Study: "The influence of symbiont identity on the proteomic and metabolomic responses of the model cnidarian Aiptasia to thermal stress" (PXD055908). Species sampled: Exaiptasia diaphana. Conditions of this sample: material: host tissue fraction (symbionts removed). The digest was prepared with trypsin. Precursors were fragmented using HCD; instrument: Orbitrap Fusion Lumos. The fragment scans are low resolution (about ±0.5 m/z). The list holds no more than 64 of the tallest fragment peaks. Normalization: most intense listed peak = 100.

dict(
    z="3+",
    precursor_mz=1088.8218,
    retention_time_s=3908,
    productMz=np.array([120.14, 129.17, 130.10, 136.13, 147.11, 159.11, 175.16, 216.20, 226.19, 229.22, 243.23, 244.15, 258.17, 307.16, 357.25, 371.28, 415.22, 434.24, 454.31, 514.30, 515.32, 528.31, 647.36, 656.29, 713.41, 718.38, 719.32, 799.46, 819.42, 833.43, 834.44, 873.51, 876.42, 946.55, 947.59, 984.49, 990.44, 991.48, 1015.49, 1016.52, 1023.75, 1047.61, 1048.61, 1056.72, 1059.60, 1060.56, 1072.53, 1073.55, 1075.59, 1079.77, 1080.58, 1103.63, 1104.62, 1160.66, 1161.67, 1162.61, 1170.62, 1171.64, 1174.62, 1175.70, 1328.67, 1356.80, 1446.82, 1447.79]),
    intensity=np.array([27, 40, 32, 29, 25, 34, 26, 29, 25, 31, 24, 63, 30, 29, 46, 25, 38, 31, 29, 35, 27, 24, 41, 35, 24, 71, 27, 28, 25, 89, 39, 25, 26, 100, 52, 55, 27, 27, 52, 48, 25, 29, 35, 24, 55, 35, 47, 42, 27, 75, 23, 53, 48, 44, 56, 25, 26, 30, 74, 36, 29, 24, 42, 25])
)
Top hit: VEVYH(+57.02)NGQWGTVC(+57.02)DDSWDIIDANVVC(+57.02)R
ID confidence: 65%
Could also be: none of these (confidence 35%)
Fragment ions: 136.13 [immonium Y]; 159.11 [immonium W]; 175.16 [y1]; 229.22 [b2]; 434.24 [y3]; 647.36 [y5]; 718.38 [y6]; 719.32 [y6 iso1]; 799.46 [b6]; 833.43 [y7]; 834.44 [y7 iso1]; 946.55 [y8]; 947.59 [y8 iso1]; 984.49 [b8]; 1059.60 [y9]; 1060.56 [y9 iso1]; 1103.63 [b18^2]; 1170.62 [b9]; 1174.62 [y10]; 1175.70 [y10 iso1]; 1328.67 [b11]